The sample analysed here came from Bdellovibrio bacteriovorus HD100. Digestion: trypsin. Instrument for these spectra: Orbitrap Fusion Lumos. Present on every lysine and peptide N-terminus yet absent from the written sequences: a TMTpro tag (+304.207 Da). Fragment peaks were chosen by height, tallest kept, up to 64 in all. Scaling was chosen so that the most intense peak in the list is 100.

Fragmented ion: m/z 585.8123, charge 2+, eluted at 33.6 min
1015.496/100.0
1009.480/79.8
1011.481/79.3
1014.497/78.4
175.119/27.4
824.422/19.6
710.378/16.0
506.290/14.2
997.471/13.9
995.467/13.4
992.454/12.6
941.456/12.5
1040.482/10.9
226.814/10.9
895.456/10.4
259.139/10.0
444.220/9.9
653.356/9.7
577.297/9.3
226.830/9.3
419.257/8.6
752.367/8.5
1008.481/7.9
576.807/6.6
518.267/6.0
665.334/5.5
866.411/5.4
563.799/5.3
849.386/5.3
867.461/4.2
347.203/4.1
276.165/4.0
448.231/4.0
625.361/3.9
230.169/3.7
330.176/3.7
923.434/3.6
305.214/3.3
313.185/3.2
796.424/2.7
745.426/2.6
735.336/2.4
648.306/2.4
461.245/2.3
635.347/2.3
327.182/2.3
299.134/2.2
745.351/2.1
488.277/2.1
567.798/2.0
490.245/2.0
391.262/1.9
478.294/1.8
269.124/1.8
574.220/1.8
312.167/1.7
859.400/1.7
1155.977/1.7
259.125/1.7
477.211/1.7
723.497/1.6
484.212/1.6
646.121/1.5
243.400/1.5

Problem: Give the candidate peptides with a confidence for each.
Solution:
* NSFGNATR (99%)

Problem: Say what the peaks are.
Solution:
175.119: y1
276.165: y2
347.203: y3
461.245: y4
518.267: y5
665.334: y6
752.367: y7
419.257: b1
506.290: b2
653.356: b3
710.378: b4
824.422: b5
895.456: b6
259.139: y2-NH3
330.176: y3-NH3
444.220: y4-NH3
648.306: y6-NH3
735.336: y7-NH3
488.277: b2-H2O
635.347: b3-H2O
391.262: a1
478.294: a2
625.361: a3
796.424: a5
867.461: a6
576.807: prec-H2O 2+
577.297: prec-NH3 2+
305.214: cleaved tag